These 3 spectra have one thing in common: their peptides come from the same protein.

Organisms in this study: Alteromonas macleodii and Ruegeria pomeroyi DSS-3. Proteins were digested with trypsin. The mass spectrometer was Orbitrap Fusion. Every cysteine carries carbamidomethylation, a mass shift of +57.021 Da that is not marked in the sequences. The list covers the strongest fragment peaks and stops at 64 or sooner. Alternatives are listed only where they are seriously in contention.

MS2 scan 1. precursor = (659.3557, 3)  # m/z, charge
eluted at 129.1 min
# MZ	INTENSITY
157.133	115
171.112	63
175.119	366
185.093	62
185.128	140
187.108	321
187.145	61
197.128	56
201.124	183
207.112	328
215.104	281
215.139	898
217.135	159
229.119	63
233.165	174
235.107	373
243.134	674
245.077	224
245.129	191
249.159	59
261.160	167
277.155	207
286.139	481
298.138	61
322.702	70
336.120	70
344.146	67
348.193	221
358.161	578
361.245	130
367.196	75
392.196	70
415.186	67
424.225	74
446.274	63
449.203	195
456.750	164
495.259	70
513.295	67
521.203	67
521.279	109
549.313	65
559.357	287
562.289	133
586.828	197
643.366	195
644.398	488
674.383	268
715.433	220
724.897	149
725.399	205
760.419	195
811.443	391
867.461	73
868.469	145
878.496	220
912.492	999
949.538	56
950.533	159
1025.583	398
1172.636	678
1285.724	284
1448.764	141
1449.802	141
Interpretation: IEDVAYLFITHDLATVR 0.99
Marked peaks:
y1 +R	175.119
y4 +ATV	446.274
y5 +L	559.357
y6 +D	674.383
y7 +H	811.443
y8 +T	912.492
y8++	456.750
y9 +I	1025.583
y9++	513.295
y10 +F	1172.636
y10++	586.828
y11 +L	1285.724
y11++	643.366
y12++ +Y	724.897
y13++ +A	760.419
y15++ +DV	867.461
b2 +IE	243.134
b3 +D	358.161
a2	215.139
internal-LA-CO	157.133
internal-VA	171.112
internal-LA	185.128
internal-DV-CO	187.108
internal-TV	201.124
internal-AY-CO	207.112
internal-DV	215.104
internal-DL	229.119
internal-LF-CO	233.165
internal-AY	235.107
internal-ED	245.077
internal-YL-CO	249.159
internal-LF	261.160
internal-YL	277.155
internal-DVA	286.139
internal-EDV	344.146
internal-AYL	348.193
internal-EDVA	415.186
internal-YLF	424.225
internal-DVAY	449.203
internal-AYLF	495.259
y12++ isotope	725.399

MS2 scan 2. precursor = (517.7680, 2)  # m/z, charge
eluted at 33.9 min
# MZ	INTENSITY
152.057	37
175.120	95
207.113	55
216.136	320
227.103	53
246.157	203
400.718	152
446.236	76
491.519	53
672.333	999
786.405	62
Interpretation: FSKPEAEAR 0.99
Marked peaks:
y1 +R	175.120
y2 +A	246.157
y4 +AE	446.236
y6 +PE	672.333
y7++ +K	400.718
a2	207.113
internal-SK	216.136
internal-PE	227.103

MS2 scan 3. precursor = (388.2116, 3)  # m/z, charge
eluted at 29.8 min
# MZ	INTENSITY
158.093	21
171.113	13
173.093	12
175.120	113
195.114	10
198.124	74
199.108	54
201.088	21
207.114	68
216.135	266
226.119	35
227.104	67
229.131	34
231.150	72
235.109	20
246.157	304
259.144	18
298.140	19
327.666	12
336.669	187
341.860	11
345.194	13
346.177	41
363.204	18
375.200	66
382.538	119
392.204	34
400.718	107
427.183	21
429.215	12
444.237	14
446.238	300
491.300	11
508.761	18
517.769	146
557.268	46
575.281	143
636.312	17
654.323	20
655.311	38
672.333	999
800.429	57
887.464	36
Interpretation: KFSKPEAEAR 0.99
Marked peaks:
y1 +R	175.120
y2 +A	246.157
y3 +E	375.200
y4 +A	446.238
y5 +E	575.281
y6 +P	672.333
y6++	336.669
y7 +K	800.429
y7++	400.718
y8 +S	887.464
y8++	444.237
y9++ +F	517.769
b3 +KFS	363.204
b4 +K	491.300
y1-NH3	158.093
y2-NH3	229.131
y4-NH3	429.215
y5-H2O	557.268
y6-H2O	654.323
y6-NH3	655.311
y6-H2O++	327.666
y7-NH3++	392.204
y9-H2O++	508.761
b2-NH3	259.144
b3-H2O	345.194
b3-NH3	346.177
p-NH3+++	382.538
internal-EA-CO	173.093
internal-SK-H2O	198.124
internal-PE-CO	199.108
internal-EA	201.088
internal-FS-CO	207.114
internal-SK	216.135
internal-PE	227.104
internal-FS	235.109
internal-PEA	298.140
internal-PEAE	427.183

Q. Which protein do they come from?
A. Peptide/nickel/opine uptake family ABC transporter, ATP-binding protein (SPO2998, Q5LP52, Ruegeria pomeroyi).

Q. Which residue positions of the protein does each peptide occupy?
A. KFSKPEAEAR (128-137), FSKPEAEAR (129-137), IEDVAYLFITHDLATVR (468-484).

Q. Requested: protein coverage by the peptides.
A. That is 27 of 545 residues, so 5%.